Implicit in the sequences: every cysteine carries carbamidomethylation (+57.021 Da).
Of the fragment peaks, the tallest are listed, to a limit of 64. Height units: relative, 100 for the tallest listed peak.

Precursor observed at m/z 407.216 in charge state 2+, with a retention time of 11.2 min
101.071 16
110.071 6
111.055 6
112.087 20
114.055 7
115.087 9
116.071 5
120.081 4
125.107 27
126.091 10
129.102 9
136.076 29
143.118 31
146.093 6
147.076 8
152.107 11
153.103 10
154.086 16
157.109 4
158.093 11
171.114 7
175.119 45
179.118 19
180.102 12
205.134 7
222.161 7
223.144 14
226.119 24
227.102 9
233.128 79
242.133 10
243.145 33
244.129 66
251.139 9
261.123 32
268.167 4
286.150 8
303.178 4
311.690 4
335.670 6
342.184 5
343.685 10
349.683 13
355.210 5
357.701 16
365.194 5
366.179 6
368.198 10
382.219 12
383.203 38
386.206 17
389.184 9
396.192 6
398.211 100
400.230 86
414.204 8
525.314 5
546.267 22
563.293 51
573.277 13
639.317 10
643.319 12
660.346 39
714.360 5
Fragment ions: no ion series assigned
Proposed peptide: none found

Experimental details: Sample origin: Homo sapiens. Peptides were produced with trypsin as the protease. Spectra were acquired on Orbitrap Exploris 480.